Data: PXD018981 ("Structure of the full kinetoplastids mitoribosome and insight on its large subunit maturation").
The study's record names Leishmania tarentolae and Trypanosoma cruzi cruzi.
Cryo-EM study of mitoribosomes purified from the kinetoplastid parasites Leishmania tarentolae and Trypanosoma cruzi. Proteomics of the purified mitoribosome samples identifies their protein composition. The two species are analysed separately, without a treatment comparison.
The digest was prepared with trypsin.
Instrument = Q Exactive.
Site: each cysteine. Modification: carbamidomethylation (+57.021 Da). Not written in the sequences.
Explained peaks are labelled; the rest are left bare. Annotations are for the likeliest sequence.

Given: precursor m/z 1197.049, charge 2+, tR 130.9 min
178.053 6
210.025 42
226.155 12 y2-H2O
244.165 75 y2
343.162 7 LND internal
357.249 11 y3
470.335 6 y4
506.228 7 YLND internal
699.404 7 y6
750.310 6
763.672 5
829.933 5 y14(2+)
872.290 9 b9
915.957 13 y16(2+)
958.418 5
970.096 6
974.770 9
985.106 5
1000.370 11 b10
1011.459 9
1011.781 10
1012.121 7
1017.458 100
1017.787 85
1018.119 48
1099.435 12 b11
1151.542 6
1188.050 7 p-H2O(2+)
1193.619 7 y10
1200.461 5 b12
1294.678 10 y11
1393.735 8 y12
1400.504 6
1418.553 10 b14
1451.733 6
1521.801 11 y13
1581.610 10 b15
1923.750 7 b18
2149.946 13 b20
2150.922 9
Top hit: SDGSTDN[+0.9840]GHQVTSMYLNDLLPK (good, 95%)
Modifications: deamidation on N7
Monoisotopic mass: 2392.0853 Da
Share of listed intensity explained: 42%
Observed mass: 2392.083 Da
Order not shown by the fragments: S1-D6, N7-G8, S13-M14, N17-D18, P21-K22